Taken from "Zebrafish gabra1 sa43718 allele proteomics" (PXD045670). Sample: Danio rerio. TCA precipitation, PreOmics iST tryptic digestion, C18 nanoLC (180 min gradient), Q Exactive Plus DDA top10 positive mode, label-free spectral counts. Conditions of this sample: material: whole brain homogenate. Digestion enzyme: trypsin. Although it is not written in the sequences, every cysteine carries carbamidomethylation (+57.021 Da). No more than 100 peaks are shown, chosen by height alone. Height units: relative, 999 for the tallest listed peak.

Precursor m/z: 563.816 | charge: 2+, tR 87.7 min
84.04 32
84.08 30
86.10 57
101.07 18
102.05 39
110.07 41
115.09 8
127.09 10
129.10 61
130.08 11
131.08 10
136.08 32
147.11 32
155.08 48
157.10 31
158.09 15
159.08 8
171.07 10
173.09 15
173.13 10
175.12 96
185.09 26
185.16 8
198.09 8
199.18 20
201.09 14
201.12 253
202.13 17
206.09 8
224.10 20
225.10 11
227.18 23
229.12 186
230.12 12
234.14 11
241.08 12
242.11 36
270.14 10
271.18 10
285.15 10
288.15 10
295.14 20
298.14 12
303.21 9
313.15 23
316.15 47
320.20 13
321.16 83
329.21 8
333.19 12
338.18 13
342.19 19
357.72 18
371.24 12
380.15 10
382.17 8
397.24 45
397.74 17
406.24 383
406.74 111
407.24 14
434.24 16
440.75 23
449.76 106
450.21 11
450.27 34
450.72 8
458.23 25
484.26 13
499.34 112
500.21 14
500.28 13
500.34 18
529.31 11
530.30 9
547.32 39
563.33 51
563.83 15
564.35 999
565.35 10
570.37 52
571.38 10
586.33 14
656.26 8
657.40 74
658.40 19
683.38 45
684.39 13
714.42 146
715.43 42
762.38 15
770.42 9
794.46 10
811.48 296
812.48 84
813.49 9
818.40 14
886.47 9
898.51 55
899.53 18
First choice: DLSPGSAPVRK
Confidence in the match: 0.99
Competing matches: none close
Mods: none | Intensity explained: 56% | From protein: Embryonic alpha globin e1 (hbae1.1, Q7ZT21) | Precursor neutral mass: 1125.617 Da
Identified fragments:
406.24 y8^2
811.48 y8
201.12 a2
229.12 b2
714.42 y7
499.34 y4
406.74 y8^2 M+1
449.76 y9^2
812.48 y8 M+1
657.40 y6
129.10 y1-H2O
86.10 imm(L/I)
898.51 y9
570.37 y5
155.08 int. PG
316.15 b3
397.24 y8-H2O^2
715.43 y7 M+1
242.11 int. SPG
147.11 y1
157.10 int. SP-CO
84.08 imm(K-NH3)
185.09 int. SP
440.75 y9-H2O^2
313.15 int. PGSA
224.10 int. SPG-H2O
658.40 y6 M+1
357.72 y7^2
397.74 y8-H2O^2 M+1
202.13 a2 M+1
407.24 y8^2 M+2
320.20 y6-H2O^2
298.14 b3-H2O
230.12 b2 M+1
130.08 y1-NH3
288.15 a3
794.46 y8-NH3
131.08 int. SA-CO
127.09 int. PG-CO
571.38 y5 M+1
813.49 y8 M+2
303.21 y2
329.21 y6^2
159.08 int. SA